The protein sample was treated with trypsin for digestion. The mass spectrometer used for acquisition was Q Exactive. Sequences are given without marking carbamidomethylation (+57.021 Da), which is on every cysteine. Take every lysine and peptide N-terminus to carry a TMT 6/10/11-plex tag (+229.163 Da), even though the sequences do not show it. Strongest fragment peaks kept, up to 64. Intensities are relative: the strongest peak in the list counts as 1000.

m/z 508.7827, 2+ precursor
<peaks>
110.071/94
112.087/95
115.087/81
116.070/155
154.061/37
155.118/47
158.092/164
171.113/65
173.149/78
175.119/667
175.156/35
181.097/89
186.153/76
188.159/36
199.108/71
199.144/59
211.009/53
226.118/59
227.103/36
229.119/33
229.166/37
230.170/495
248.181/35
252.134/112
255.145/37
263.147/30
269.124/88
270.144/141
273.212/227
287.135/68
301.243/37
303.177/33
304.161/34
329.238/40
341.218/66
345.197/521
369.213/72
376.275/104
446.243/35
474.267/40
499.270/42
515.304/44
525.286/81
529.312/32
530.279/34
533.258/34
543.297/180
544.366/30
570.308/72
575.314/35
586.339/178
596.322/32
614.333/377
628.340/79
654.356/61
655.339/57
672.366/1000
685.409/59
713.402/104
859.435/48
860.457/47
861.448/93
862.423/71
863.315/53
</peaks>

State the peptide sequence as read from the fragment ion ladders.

For precursor m/z 508.7827 and charge 2+: neutral mass 1015.551 Da.

y ions: C-terminus first, starting mass water plus a proton (19.018):
y1 175.119: +156.101 = R
y2 304.161: +129.042 = E
y4 474.267: +170.106 = possibly A + V, or G + L/I (order not shown)
y5 575.314: +101.047 = T
y6 672.366: +97.052 = P
Between the last y ion and the whole peptide (MH+): 344.19 = D with the terminal +229.16

Here is the b series, read from the N-terminus and starting from a proton (1.007):
b1 345.197: +344.190 = D with the terminal +229.16
b3 543.297: +198.100 = possibly P + T (order not shown)
b4 614.333: +71.036 = A
b5 713.402: +99.069 = V
Last b -> MH+ - H2O (whole peptide): 285.15 = possibly E + R, or V + W (order not shown)

Match: DPTAVER, calculated mass 1015.550 Da.

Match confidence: secure
Fragment assignments: 112.087: R-NH3 immonium; 158.092: y1-NH3; 171.113: internal AV; 175.119: y1; 181.097: internal PT-H2O; 199.108: internal PT; 229.119: internal VE; 230.170: intact tag; 252.134: internal PTA-H2O; 270.144: internal PTA; 287.135: y2-NH3; 304.161: y2; 345.197: b1; 369.213: internal PTAV; 474.267: y4; 515.304: a3; 525.286: b3-H2O; 543.297: b3; 575.314: y5; 586.339: a4; 596.322: b4-H2O; 614.333: b4; 654.356: y6-H2O; 655.339: y6-NH3; 672.366: y6; 685.409: a5; 713.402: b5